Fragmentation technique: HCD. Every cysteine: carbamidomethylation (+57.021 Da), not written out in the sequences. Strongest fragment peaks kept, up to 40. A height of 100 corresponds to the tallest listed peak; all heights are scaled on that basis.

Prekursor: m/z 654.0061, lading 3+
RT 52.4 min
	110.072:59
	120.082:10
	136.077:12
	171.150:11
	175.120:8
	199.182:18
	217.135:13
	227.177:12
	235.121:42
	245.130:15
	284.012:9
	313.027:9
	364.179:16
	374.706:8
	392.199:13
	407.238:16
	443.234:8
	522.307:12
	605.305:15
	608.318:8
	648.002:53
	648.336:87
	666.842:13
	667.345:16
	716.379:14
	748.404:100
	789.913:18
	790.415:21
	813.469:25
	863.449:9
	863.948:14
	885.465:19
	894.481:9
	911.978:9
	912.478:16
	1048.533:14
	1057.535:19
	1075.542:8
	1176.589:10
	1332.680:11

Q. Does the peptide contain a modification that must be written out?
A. No modifications to list.

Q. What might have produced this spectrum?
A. HPFFVGVQYHPEFLSR, secure

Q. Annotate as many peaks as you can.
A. imm. H at 110.07 | imm. F at 120.08 | imm. Y at 136.08 | y1 at 175.12 | int PF-CO at 217.14 | b2 at 235.12 | int PF at 245.13 | b3-H2O at 364.18 | y6++ at 374.71 | int PFF at 392.20 | y7++ at 443.23 | y4 at 522.31 | y15+++ at 608.32 | precursor-H2O+++ at 648.00 | precursor-NH3+++ at 648.34 | y11++ at 666.84 | b6-H2O at 667.35 | y12++ at 716.38 | y6 at 748.40 | y13++ at 789.91 | y13++ 13C at 790.42 | y14++ at 863.45 | y14++ 13C at 863.95 | y7 at 885.47 | y15++ at 911.98 | b8 at 912.48 | y8 at 1048.53 | b9-H2O at 1057.54 | b9 at 1075.54 | y9 at 1176.59 | y11 at 1332.68